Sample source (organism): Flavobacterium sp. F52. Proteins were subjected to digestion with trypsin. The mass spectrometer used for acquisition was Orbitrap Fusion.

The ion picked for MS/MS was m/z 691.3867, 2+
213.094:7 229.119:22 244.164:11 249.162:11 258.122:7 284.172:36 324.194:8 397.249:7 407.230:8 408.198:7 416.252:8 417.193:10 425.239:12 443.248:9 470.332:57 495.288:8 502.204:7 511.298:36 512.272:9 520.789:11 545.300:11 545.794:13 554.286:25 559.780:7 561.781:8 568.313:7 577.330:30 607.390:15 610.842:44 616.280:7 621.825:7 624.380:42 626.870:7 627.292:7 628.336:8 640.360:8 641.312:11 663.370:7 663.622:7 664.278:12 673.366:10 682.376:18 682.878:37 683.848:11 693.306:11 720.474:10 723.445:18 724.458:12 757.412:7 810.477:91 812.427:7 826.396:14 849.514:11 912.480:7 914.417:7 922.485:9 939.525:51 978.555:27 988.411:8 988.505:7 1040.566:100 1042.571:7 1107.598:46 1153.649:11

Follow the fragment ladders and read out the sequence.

Precursor neutral mass is 1380.759 Da (m/z 691.3867, charge state 2+).

The y series goes from the C-terminus, and its starting value is water plus a proton (19.018):
y2 284.172: +265.154 = possibly H + K
y3 397.249: +113.077 = L/I
y4 511.298: +114.049 = N
y5 624.380: +113.082 = L/I
y6 723.445: +99.065 = V
y7 810.477: +87.032 = S
y8 939.525: +129.048 = E
y9 1040.566: +101.041 = T
y10 1153.649: +113.083 = L/I
From the last y ion to the intact peptide (MH+): 228.12 = possibly D + L/I, or E + V

Starting from a proton (1.007), the b series reads from the N-terminus:
b2 229.119: +228.112 = possibly D + L/I, or E + V, or M + P
b4 443.248: +214.129 = possibly L/I + T

From these steps alone: <gap 228.112>LTESVLNL<gap 265.154>. Mass does not tell L from I, so L stands for either.

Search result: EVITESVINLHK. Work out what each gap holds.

228.112 Da is EV, whose residues add up to 228.111.
265.154 Da is HK, whose residues add up to 265.154.
Its calculated mass is 1380.761 Da, and the precursor gives 1380.759.

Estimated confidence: confident
Assignments: 284.172 (y2), 397.249 (y3), 511.298 (y4), 624.380 (y5), 723.445 (y6), 810.477 (y7), 939.525 (y8), 1040.566 (y9), 520.789 (y9^2), 1153.649 (y10), 577.330 (y10^2), 626.870 (y11^2), 229.119 (b2), 443.248 (b4), 922.485 (y8-NH3), 512.272 (y9-NH3^2), 324.194 (b3-H2O), 425.239 (b4-H2O), 554.286 (b5-H2O), 641.312 (b6-H2O), 682.376 (precursor-H2O^2), 682.878 (precursor-NH3^2), 417.193 (internal TESV)
Likely interfering peptide: YIEEEIHPILK (2+, m/z 692.38): 470.332 (y4), 607.390 (y5), 664.278 (b5), 720.474 (y6), 849.514 (y7), 914.417 (b7), 978.555 (y8), 1107.598 (y9)